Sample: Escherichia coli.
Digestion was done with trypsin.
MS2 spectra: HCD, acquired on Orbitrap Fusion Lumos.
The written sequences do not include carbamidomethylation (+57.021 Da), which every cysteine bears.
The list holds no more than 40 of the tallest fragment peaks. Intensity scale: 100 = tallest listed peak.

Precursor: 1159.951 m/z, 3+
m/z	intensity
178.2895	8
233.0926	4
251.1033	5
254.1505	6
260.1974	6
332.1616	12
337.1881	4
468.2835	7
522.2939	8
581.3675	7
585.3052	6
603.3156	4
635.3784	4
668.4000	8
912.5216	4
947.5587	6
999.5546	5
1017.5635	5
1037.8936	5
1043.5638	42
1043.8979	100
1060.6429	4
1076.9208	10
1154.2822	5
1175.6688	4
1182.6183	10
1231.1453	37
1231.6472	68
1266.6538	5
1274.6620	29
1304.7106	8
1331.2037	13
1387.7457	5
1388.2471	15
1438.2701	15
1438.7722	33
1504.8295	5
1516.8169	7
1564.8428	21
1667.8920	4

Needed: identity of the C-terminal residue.
K, lysine.

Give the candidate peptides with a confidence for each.
YSVPGVTLISPPPHHDIYSIEDLAQLIFDLK
Assignment confidence: 0.99
Other contenders: n/a

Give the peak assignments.
1043.8979 (y28+++ M+1) | 1231.6472 (y21++ M+1) | 1043.5638 (y28+++) | 1231.1453 (y21++) | 1438.7722 (y25++ M+1) | 1274.6620 (y22++) | 1564.8428 (y28++) | 1438.2701 (y25++) | 1388.2471 (y24++ M+1) | 1331.2037 (y23++) | 332.1616 (b3-H2O+) | 1182.6183 (y20++) | 522.2939 (y4+) | 1304.7106 (y11+) | 468.2835 (internal PGVTL) | 581.3675 (internal PGVTLI) | 947.5587 (y8+) | 254.1505 (internal VPG) | 585.3052 (b6-H2O+) | 260.1974 (y2+) | 1154.2822 (prec-NH3+++) | 1387.7457 (y24++) | 1017.5635 (b10+) | 999.5546 (b10-H2O+) | 251.1033 (b2+) | 1504.8295 (y13+) | 912.5216 (b9-H2O+) | 233.0926 (b2-H2O+) | 603.3156 (b6+) | 1667.8920 (y14+) | 635.3784 (y5+) | 1175.6688 (y10+) | 1060.6429 (y9+)